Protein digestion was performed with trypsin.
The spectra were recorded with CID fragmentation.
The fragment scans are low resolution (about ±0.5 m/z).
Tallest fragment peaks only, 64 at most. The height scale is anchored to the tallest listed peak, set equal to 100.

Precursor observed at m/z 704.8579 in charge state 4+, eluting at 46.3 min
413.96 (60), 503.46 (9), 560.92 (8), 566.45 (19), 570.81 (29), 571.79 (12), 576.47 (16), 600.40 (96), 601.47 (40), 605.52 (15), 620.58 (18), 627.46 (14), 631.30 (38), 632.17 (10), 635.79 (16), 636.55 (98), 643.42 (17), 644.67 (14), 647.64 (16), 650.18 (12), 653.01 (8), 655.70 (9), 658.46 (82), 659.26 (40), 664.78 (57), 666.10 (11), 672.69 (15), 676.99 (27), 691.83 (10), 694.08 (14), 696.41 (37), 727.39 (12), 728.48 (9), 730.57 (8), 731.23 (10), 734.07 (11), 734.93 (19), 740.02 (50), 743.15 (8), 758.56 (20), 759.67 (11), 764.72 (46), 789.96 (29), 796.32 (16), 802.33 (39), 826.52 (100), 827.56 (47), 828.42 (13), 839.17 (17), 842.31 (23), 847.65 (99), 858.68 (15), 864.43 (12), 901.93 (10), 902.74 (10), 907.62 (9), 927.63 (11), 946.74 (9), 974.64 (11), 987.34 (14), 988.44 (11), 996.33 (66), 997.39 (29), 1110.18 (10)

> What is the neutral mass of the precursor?
The calculation (m/z − 1.00728) × 4 returns 2815.402 Da.

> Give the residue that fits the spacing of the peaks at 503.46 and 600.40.
Gap 96.94: proline (P), residue mass 97.05.

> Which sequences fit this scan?
LYHLSQFNHVFKPDYTPEPSQIR (confidence 99%)

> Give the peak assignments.
826.52 y7
847.65 y21+++
600.40 y5
996.33 b16++
413.96 y7++ or b3
740.02 b18+++
827.56 y7 isotope
601.47 y5 isotope
620.58 b10++
839.17 y14++
694.08 b11++
927.63 y8
503.46 y4
907.62 y15++

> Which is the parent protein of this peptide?
Vitellogenin-2 (Yp2, P02844), residues 78 to 100; it is shared, with other genes numbering 1.

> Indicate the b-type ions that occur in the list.
b10, b11, b16 and b18.

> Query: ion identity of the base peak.
m/z 826.52 is assigned as y7, that is, the last 7 residues (PEPSQIR), charge 1+.

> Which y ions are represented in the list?
y4, y5, y7, y8, y14, y15 and y21.